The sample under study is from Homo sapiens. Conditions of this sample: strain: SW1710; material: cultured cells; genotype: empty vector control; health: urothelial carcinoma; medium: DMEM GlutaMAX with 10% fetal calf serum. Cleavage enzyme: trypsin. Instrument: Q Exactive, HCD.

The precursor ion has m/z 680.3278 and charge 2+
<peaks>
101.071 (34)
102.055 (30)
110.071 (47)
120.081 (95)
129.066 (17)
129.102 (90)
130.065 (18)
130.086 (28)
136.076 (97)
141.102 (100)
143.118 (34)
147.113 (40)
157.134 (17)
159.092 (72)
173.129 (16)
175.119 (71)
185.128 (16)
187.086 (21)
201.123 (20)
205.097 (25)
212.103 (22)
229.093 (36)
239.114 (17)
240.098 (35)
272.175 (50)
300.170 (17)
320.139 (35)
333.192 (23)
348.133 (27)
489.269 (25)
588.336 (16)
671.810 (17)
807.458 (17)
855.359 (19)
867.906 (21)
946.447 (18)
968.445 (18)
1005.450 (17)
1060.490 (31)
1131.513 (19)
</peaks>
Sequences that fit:
  IWNNEDVNLDK, confident
Molecular formula: C59H90N16O21
Mass error: -4.1 ppm
Intensity explained: 30%
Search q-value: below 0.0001
Protein: Nucleolar protein 11 (NOL11, Q9H8H0)
Residues: 89-99
Measured neutral mass: 1358.641 Da
Fragment assignments: 102.055 (immonium E), 129.102 (y1-H2O), 130.086 (y1-NH3), 147.113 (y1), 159.092 (immonium W), 272.175 (a2), 300.170 (b2), 489.269 (y4), 588.336 (y5), 946.447 (y8), 1060.490 (y9)